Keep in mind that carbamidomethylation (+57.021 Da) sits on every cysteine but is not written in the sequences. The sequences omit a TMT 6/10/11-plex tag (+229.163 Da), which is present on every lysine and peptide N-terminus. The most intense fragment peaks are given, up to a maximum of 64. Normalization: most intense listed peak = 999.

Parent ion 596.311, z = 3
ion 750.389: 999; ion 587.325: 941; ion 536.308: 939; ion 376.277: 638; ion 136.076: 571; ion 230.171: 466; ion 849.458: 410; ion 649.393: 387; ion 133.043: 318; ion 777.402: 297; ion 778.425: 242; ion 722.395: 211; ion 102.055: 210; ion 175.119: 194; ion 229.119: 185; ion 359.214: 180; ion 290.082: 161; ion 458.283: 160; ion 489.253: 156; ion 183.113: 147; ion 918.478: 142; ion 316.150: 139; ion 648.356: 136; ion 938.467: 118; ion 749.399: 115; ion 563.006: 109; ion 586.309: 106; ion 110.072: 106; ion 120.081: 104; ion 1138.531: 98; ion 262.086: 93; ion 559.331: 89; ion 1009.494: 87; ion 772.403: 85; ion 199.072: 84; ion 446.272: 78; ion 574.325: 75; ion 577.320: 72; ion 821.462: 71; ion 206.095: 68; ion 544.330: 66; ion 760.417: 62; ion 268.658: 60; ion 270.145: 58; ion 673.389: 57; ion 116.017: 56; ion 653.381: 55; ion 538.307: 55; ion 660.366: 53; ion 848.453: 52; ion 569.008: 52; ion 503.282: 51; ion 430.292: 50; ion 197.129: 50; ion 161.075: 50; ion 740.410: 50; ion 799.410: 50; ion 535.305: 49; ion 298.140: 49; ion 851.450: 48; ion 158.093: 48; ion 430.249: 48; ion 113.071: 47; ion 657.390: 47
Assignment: EVEYVCELCK (confident, 99%)
Chemical formula: C72[13C]8H129N15[15N]2O24S2; Intensity explained: 68%; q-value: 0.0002; Taxon: Homo sapiens; Precursor neutral mass: 1785.911 Da; Order taken from the database: none
Marked peaks: 102.055 = E immonium, 133.043 = C(cam) immonium, 136.076 = Y immonium, 229.119 = internal-VE, 230.171 = cleaved tag, 262.086 = internal-CE-CO, 268.658 = y(2) 2+, 290.082 = internal-CE, 359.214 = b(1), 376.277 = y(1), 430.292 = a(2), 458.283 = b(2), 536.308 = y(2), 559.331 = a(3), 587.325 = b(3), 649.393 = y(3), 722.395 = a(4), 750.389 = b(4), 760.417 = y(4)-H2O, 821.462 = a(5), 849.458 = b(5), 938.467 = y(5), 1009.494 = b(6), 1138.531 = b(7)

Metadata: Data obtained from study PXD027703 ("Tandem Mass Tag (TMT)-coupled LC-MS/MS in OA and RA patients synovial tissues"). Sample from Homo sapiens. Sample conditions: run type: fraction series; material: synovial tissue; mixed groups: rheumatoid arthritis pools and osteoarthritis pools; extract: high pH reversed-phase peptide fraction. Digestion was done with trypsin. Fragmentation by HCD; spectra measured on Q Exactive.